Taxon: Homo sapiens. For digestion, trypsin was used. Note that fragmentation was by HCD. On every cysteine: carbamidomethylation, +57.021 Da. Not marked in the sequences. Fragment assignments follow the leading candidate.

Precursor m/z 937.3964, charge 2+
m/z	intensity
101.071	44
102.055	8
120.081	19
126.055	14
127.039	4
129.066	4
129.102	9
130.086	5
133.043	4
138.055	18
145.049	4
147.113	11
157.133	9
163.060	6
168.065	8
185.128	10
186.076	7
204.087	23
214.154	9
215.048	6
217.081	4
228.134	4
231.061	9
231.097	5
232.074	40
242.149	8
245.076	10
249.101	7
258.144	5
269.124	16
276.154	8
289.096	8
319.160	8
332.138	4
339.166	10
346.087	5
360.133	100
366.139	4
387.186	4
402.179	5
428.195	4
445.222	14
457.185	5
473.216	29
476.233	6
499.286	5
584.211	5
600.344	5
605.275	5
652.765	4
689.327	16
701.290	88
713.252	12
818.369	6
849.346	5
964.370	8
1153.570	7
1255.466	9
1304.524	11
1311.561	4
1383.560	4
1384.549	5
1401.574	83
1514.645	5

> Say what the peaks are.
147.113  y1 +K
319.160  y3 +GD
689.327  y6 +PCL
818.369  y7 +E
1304.524  y11
652.765  y11^2
1401.574  y12 +P
701.290  y12^2
1514.645  y13 +L
232.074  b2 +AC
360.133  b3 +Q
473.216  b4 +L
129.102  y1-H2O
130.086  y1-NH3
1383.560  y12-H2O
1384.549  y12-NH3
332.138  a3
445.222  a4
214.154  internal QL-CO
217.081  internal DE-CO
242.149  internal QL
245.076  internal DE
289.096  internal CQ
402.179  internal CQL
428.195  internal PCLG
584.211  internal PPCND
713.252  internal PPCNDE
101.071  imm(Q)
102.055  imm(E)
133.043  imm(C(cam))

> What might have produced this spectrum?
{"ACQLPPCNDEPCLGDK": "99%"}

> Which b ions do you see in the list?
b2, b3 and b4.

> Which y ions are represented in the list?
y1, y3, y6, y7, y11, y12 and y13.

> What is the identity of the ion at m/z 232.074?
Assignment for m/z 232.074: b2, i.e. the first 2 residues (AC), charge 1+.